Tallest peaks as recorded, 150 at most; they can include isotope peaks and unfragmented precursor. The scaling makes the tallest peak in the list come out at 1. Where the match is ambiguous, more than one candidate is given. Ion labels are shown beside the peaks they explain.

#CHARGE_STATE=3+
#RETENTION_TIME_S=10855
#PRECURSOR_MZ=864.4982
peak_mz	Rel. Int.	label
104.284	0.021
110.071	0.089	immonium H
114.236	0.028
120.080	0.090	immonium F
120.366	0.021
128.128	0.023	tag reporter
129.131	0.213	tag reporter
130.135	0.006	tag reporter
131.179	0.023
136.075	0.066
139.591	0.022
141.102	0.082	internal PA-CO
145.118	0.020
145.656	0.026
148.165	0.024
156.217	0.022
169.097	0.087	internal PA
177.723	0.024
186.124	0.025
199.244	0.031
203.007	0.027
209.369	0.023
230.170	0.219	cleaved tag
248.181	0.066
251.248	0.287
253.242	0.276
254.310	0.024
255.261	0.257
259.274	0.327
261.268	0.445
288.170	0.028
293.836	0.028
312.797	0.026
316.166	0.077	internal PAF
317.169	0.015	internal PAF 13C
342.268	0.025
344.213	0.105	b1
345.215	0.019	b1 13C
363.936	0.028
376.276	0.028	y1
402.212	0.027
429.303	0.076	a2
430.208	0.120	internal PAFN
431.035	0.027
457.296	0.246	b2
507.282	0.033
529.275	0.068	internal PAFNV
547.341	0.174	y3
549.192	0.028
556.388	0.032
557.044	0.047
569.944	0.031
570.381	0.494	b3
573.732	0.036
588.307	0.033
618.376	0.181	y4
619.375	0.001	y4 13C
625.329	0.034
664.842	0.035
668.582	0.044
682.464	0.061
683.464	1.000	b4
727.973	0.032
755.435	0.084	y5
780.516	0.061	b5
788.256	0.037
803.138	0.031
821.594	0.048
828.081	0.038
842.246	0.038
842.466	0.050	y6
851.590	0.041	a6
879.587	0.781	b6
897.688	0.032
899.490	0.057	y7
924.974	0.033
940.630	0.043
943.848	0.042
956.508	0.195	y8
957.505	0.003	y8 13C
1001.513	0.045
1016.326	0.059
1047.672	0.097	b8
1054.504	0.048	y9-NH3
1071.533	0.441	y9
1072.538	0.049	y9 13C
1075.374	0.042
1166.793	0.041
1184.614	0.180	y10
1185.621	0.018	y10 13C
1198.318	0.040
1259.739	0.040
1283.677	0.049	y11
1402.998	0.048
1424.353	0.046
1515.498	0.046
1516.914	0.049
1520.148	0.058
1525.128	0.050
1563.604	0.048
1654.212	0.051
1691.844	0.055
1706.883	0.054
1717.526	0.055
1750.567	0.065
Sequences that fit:
1) [+229.1629]-NLILPVPAFNVIN[+0.9840]GGSHAGNK[+229.1629] (prob. 99%)
Formula: C112[13C]8H193N29[15N]2O32
Error: +3.5 ppm
Explained intensity: 58%
Cleavages seen: 17 of 20
Precursor neutral mass: 2590.473 Da
Order taken from the database: P7-A8, F9-N10, G19-N20

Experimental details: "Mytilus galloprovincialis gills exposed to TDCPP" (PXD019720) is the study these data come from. Organism(s): Mytilus galloprovincialis. The sample: run type: fraction series; material: gills; mixed conditions: control, solvent control (acetone) and TDCPP 10 µg/L at 7 and 28 days; extract: high pH reversed-phase peptide fraction; fraction: fraction 8. Digestion of the proteins employed trypsin. The instrument was LTQ Orbitrap Elite.